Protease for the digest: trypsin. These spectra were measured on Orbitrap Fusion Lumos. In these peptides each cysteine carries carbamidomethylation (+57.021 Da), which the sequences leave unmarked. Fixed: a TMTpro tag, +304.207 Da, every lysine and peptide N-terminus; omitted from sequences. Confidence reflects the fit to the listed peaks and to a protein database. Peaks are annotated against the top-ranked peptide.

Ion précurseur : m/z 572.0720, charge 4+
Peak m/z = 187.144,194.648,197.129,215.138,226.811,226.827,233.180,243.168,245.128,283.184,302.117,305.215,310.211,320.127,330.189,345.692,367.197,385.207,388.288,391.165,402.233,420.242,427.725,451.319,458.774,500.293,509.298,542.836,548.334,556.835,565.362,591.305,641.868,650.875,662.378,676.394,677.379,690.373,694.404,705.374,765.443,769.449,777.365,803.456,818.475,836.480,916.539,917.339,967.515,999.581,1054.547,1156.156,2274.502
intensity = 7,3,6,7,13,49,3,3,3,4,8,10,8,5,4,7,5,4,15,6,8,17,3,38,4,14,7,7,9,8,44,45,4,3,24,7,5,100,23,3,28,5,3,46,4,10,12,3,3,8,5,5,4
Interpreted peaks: y1 at 451.319, y2 at 565.362, y2++ at 283.184, y3 at 694.404, y4 at 765.443, y5 at 836.480, y6 at 967.515, y7 at 1054.547, b1 at 420.242, b4 at 591.305, b5 at 690.373, b6 at 803.456, b7 at 916.539, y2-NH3 at 548.334, y3-H2O at 676.394, y3-NH3 at 677.379, y5-H2O at 818.475, b8-H2O at 999.581, a5 at 662.378, int LT-CO at 187.144, int LT-H2O at 197.129, int LT at 215.138, int TSM-H2O at 302.117, int TSM at 320.127, int TSMA at 391.165, tag ion at 305.215
Shortlist: {"N[Deamidated]GGGVILTITSMAAENK": "firm"}
PTMs: deamidation on N1
Matched intensity: 71%
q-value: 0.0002
Measured neutral mass: 2284.259 Da
Order taken from the database: T8-T10